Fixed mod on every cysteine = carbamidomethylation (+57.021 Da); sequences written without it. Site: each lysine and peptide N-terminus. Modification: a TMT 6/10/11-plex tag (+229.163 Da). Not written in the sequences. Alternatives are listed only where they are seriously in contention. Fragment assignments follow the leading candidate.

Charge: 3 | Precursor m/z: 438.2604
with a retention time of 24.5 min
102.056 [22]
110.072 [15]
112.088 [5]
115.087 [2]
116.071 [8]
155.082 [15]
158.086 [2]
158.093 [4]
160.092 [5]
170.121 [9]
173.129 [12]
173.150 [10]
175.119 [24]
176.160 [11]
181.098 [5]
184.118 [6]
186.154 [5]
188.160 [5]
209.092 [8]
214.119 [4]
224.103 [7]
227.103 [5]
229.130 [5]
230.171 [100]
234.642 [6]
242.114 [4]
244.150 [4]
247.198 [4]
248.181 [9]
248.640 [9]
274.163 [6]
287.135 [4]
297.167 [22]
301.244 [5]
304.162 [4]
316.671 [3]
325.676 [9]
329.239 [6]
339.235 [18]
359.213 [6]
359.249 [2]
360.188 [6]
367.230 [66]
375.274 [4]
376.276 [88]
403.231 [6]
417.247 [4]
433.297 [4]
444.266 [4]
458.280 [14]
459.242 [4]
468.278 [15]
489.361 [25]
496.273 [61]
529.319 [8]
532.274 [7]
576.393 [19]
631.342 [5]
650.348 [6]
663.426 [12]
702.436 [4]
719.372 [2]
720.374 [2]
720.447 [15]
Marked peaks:
y(1)+	376.276
y(2)+	489.361
y(3)+	576.393
y(4)+	663.426
y(5)+	720.447
b(1)+	367.230
b(1)++	184.118
b(2)+	496.273
b(2)++	248.640
b(3)++	297.167
b(4)+	650.348
b(4)++	325.676
y(1)-NH3+	359.249
y(5)-H2O+	702.436
b(4)-H2O++	316.671
b(5)-H2O+	719.372
b(5)-H2O++	360.188
a(1)+	339.235
a(2)+	468.278
PG internal	155.082
EP-H2O internal	209.092
PGS-H2O internal	224.103
EP internal	227.103
PGS internal	242.114
imm E	102.056
imm H	110.072
cleaved tag	230.171
Peptide: HEPGSSLK
Probability correct: 99%
Elemental formula: C52[13C]8H99N13[15N]2O17 | Calculated monoisotopic mass: 1311.7552 Da | Precursor mass error: +3.1 ppm | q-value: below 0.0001 | Neutral mass: 1311.759 Da | Stretches of unproven order: none

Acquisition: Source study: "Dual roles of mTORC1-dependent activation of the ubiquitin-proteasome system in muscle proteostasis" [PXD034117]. The sample analysed here came from Mus musculus. Experimental condition: material: skeletal muscle. Protease used: trypsin. Recorded on Q Exactive HF.